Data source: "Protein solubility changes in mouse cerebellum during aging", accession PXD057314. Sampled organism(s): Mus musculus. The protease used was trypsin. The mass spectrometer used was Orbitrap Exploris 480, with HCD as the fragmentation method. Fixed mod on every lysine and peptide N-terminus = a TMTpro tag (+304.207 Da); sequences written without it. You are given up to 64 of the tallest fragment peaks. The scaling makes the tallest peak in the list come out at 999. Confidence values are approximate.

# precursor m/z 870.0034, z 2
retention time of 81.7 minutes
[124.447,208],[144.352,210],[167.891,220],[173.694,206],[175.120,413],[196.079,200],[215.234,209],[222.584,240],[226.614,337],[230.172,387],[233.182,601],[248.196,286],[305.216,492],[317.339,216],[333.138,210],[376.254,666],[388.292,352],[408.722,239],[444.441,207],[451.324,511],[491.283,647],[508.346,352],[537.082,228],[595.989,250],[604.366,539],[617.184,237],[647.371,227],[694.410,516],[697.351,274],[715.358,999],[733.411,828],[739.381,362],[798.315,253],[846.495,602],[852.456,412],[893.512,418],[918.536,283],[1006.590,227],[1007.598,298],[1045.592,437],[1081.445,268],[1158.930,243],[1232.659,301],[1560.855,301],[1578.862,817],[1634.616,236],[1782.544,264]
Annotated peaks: 451.324 y(1), 508.346 y(2), 694.410 y(4), 893.512 y(6), 1006.590 y(7), 376.254 b(1), 491.283 b(2), 604.366 b(3), 733.411 b(4), 846.495 b(5), 1045.592 b(7), 305.216 whole tag
Sequence: ADLELAQGEGK
Conf.: high
Close rivals: none
Mods: only the fixed ones
Chemical formula: C63[13C]14H129N15[15N]4O25
Bonds covered: 8 of 10
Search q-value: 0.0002
From protein: Pericentrin (Pcnt, P48725)
Position in protein: 920-930
Order not fixed by the main ion series: A6-Q7, G8-E9